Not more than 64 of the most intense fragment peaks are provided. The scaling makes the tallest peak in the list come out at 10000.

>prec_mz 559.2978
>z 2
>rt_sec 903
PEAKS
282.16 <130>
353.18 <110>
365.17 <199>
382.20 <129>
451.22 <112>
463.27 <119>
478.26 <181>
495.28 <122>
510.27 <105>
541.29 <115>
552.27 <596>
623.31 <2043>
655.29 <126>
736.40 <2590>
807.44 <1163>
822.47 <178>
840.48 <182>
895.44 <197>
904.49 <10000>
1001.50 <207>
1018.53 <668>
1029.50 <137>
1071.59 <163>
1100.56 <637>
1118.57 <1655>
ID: VNPAIATRFE
Certainty: high, 99%
Modifications: none | Formula: C50H80N14O15 | Precursor mass error: -10.5 ppm | Explained intensity: 80% | Bond coverage: 7 of 9 | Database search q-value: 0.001 | Species: Caenorhabditis elegans | Measured neutral mass: 1116.581 Da | Order taken from the database: R8-E10
Identified fragments:
y3: 451.22
b5-17: 478.26
y4: 552.27
y5: 623.31
y6: 736.40
y7: 807.44
y8: 904.49
y9-17: 1001.50
y9: 1018.53

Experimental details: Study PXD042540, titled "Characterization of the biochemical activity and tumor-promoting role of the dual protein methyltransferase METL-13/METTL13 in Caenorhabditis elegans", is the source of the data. Organism: Caenorhabditis elegans. The protease here was Glu-C.